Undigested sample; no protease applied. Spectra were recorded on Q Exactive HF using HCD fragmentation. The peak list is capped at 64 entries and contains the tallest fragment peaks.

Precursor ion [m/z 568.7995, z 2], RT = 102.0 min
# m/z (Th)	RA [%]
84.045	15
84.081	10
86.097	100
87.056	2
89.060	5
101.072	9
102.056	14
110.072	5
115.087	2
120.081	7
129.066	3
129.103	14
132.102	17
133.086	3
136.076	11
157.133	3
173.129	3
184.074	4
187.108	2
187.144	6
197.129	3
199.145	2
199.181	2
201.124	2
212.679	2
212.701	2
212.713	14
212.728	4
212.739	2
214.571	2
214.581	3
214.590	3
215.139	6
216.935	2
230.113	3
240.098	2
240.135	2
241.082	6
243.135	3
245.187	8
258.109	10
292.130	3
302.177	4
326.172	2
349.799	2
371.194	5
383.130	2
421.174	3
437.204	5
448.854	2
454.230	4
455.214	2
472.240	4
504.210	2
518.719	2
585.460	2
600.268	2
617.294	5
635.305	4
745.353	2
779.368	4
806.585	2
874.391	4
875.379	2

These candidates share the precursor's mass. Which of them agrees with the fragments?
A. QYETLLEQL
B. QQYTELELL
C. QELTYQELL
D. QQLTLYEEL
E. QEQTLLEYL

C - QELTYQELL. Matching the b and y ions to the spectrum gives 4 for A, 2 for B, 6 for C, 1 for D and 2 for E.

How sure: 99%
Peak labels: 84.045: imm. E-H2O, 86.097: imm. L/I, 101.072: a1, 102.056: imm. E, 132.102: y1, 136.076: imm. Y, 187.144: int LT-CO, 197.129: int LT-H2O, 215.139: int LT, 230.113: a2, 240.098: b2-H2O, 241.082: b2-NH3, 243.135: int EL, 245.187: y2, 258.109: b2, 292.130: int YQ, 371.194: b3, 421.174: int YQE, 454.230: b4-H2O, 455.214: b4-NH3, 472.240: b4, 617.294: b5-H2O, 635.305: b5, 745.353: b6-H2O, 874.391: b7-H2O, 875.379: b7-NH3